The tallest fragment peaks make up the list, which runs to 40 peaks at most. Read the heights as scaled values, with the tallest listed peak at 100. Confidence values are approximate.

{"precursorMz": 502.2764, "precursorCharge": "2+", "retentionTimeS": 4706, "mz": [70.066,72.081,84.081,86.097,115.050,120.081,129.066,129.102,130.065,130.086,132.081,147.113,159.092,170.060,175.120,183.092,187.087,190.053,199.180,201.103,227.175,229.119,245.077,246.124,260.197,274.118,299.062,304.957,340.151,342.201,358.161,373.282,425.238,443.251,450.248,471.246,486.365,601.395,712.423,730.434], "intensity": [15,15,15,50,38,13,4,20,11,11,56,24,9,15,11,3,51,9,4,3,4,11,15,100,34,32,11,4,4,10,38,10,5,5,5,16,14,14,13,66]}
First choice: SWEDLLLK
Estimated confidence: very high, 99%
Chemical formula: C47H74N10O14 | Calculated mass: 1002.5386 Da | Protein match: Maestro heat-like repeat-containing protein family member 1 (DPMN_177843, A0A9D4IM11) | Residues: 613-620 | Measured neutral mass: 1002.538 Da | Residues the ladder does not order: S1-W2
Ions assigned: 246.124 = a2, 730.434 = y6, 86.097 = imm L/I, 358.161 = int(EDL), 260.197 = y2, 274.118 = b2, 147.113 = y1, 129.102 = y1-H2O, 471.246 = int(EDLL), 84.081 = imm K-NH3, 245.077 = int(ED), 486.365 = y4, 601.395 = y5, 712.423 = y6-H2O, 229.119 = int(DL), 130.086 = y1-NH3, 373.282 = y3, 342.201 = int(DLL), 159.092 = imm W, 450.248 = y7-NH3++, 199.180 = int(LL-CO), 340.151 = int(EDL-H2O), 227.175 = int(LL)

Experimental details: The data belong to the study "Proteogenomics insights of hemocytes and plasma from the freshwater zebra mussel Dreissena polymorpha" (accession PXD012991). The sample under study is from Dreissena polymorpha. Digestion enzyme: trypsin. Instrument: Q Exactive.